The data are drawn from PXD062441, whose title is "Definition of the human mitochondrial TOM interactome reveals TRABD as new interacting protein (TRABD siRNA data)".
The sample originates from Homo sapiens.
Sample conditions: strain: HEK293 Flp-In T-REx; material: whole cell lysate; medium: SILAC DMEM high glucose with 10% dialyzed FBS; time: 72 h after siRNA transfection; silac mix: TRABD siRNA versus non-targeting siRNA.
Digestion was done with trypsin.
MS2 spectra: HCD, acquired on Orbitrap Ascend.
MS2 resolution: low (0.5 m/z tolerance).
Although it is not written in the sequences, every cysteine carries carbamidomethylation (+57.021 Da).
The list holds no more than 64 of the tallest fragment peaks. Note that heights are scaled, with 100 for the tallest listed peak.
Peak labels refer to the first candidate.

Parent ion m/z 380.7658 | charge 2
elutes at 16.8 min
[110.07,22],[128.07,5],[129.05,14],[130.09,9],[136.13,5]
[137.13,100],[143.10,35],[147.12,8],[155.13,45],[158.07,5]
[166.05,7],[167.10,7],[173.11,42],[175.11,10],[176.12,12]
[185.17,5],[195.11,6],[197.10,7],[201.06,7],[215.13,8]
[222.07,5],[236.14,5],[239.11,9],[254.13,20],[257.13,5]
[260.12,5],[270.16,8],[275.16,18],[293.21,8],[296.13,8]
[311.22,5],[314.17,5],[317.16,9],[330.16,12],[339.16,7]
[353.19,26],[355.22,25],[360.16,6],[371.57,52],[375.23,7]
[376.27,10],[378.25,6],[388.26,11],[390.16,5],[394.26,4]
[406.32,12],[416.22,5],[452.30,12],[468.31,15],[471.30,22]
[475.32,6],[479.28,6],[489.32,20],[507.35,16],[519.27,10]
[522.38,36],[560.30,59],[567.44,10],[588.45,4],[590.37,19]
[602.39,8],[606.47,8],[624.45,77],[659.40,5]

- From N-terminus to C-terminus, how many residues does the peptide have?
  Length: 7 residues.

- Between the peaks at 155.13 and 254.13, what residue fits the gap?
  The residue mass of valine (V) is 99.07, which matches the gap of 99.00.

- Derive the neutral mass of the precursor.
  In daltons, 759.517, from (m/z − 1.00728) × 2.

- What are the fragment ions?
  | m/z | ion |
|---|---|
| 155.13 | y1 +K[Label:13C(6)15N(2)] |
| 254.13 | y2 +V |
| 355.22 | y3 +T |
| 468.31 | y4 +I |
| 567.44 | y5 +V |
| 624.45 | y6 +G |
| 293.21 | b3 +K[Label:13C(6)15N(2)]GV |
| 406.32 | b4 +I |
| 507.35 | b5 +T |
| 606.47 | b6 +V |
| 137.13 | y1-H2O |
| 236.14 | y2-H2O |
| 176.12 | b2-H2O |
| 275.16 | b3-H2O |
| 388.26 | b4-H2O |
| 489.32 | b5-H2O |
| 588.45 | b6-H2O |
| 166.05 | a2 |
| 371.57 | precursor-H2O++ |

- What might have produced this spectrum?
  K[Label:13C(6)15N(2)]GVITVK[Label:13C(6)15N(2)]
Confidence in the match: 0.99

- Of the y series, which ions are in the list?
  y1, y2, y3, y4, y5 and y6.

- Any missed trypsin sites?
  Count: 0.

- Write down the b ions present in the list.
  b3, b4, b5 and b6.

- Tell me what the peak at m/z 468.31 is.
  Peak m/z 468.31 -> y4: the last 4 residues (ITVK), charge 1+.